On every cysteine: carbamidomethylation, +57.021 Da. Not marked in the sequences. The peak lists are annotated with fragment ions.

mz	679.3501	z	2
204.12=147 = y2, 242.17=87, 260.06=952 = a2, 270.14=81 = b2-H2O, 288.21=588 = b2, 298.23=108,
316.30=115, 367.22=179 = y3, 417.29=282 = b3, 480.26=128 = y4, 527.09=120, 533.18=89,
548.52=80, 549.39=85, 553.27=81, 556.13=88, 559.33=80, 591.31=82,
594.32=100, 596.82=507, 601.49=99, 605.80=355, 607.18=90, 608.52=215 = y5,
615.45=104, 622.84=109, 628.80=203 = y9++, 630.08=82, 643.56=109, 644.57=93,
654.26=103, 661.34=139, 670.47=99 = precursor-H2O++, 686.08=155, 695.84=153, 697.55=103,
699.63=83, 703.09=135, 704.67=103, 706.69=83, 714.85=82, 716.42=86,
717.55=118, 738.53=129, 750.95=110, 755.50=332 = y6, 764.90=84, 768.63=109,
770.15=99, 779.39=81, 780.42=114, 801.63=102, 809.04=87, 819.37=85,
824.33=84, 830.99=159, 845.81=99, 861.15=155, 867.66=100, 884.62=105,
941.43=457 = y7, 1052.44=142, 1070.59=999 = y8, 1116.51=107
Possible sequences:
- TWEWFKLYGK - secure
Precursor mass error: -0.7 ppm; Share of listed intensity explained: 44%; Bonds covered: 8 of 9; Source protein: Myosin-4 (unc-54, P02566); Organism: Caenorhabditis elegans

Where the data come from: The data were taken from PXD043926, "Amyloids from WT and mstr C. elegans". Source organism: Caenorhabditis elegans. Experimental condition: strain: N2; genotype: wild type; material: whole worms; time: young adult; extract: amyloid enrichment (water-recovered, NaCl-precipitated insoluble fraction). The sample was digested using trypsin. Tandem mass spectra were obtained on Orbitrap Fusion Lumos by means of HCD fragmentation. Fragment masses are of low resolution, good to about 0.5 m/z.